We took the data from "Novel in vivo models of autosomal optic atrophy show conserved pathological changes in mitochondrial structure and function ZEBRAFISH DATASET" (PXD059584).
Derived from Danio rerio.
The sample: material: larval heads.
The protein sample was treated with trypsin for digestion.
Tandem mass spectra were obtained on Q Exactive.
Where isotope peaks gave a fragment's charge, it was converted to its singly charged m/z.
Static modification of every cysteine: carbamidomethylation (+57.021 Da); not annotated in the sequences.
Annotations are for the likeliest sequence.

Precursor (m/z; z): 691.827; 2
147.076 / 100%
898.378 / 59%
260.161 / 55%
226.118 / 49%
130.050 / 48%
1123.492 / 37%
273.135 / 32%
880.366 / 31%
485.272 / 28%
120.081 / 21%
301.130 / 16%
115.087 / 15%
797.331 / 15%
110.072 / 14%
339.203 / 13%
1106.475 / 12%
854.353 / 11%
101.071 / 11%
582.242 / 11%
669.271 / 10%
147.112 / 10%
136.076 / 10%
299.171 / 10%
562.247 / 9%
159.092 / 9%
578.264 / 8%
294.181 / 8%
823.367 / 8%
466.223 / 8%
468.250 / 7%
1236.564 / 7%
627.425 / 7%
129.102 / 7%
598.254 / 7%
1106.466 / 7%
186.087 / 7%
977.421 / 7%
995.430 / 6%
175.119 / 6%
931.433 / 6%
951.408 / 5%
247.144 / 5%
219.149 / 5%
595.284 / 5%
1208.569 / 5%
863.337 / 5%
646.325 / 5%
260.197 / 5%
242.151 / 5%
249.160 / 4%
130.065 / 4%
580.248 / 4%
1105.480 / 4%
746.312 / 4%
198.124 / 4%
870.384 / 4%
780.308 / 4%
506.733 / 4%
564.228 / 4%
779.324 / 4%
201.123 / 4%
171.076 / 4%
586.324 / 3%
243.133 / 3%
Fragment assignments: 101.071 = immonium Q, 110.072 = immonium H, 130.050 = y1-NH3, 147.076 = y1, 159.092 = immonium W, 198.124 = internal-PQ-CO, 226.118 = internal-PQ, 242.151 = y2-H2O, 243.133 = y2-NH3, 260.161 = y2, 273.135 = a2, 301.130 = b2, 339.203 = internal-PQI, 468.250 = y4-NH3, 485.272 = y4, 562.247 = b10^2, 564.228 = b5-H2O, 582.242 = b5, 586.324 = y5, 669.271 = b6, 779.324 = b7-H2O, 780.308 = b7-NH3, 797.331 = b7, 870.384 = a8, 880.366 = b8-H2O, 898.378 = b8, 977.421 = b9-H2O, 995.430 = b9, 1105.480 = b10-H2O, 1106.466 = b10-NH3, 1123.492 = b10, 1236.564 = b11
Proposed peptides:
* NWGSHSQTPQIQ | 99%
Mods: none
Share of listed intensity explained: 73%
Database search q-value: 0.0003
From protein: Crystallin, beta A1, like 1 (cryba1l1, A0A8M1N5I8)
Residues: 190-201
Measured neutral mass: 1381.639 Da
Cleavage: one end was not made by the enzyme
Residues the ladder does not order: N1-W2, G3-H5